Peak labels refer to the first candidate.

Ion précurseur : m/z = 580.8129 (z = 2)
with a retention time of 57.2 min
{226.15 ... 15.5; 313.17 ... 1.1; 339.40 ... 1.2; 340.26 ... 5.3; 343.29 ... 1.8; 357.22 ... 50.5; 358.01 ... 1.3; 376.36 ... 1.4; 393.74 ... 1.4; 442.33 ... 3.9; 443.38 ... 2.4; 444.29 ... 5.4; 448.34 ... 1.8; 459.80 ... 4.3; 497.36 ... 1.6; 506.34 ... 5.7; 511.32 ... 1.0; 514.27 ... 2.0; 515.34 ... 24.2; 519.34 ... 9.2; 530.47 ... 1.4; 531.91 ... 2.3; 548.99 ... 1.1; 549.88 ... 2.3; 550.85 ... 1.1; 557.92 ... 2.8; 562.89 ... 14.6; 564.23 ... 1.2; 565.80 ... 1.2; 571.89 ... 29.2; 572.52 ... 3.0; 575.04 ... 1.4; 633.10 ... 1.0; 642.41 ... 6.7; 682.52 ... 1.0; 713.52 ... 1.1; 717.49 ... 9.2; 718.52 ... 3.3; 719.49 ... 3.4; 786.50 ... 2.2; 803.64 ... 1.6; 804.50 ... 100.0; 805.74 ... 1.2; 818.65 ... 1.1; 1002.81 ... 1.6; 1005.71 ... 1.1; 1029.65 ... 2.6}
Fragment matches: 357.22 = y3, 444.29 = y4, 642.41 = y6, 519.34 = b3, 717.49 = b5, 804.50 = b6, 1029.65 = b8, 340.26 = y3-NH3, 786.50 = b6-H2O, 571.89 = parent-H2O 2+, 718.52 = b5 13C
Proposed peptides:
  [TMT6plex]-AM[Oxidation]APTSPQI, probability 99%
Explained intensity: 66% | Backbone bonds with an ion: 4 of 8 | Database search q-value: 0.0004 | From protein: Large ribosomal subunit protein bL9m (MRPL9, Q9BYD2) | Location: 259-267 | Organism: Homo sapiens | Measured neutral mass: 1159.611 Da

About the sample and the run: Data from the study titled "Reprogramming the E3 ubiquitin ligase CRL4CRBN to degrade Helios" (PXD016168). Taxon: Homo sapiens. The sample: run type: fraction series; strain: Jurkat; material: cells; health: T-cell acute lymphoblastic leukemia cell line; time: 4 hours; tmt channels: vehicle (DMSO) x3, ALV1 1 µM, ALV2 1 µM; fraction: 18. The protein sample was treated with trypsin for digestion. The mass spectrometer used was Orbitrap Fusion Lumos, with CID as the fragmentation method. The fragment scans are low resolution (about ±0.5 m/z).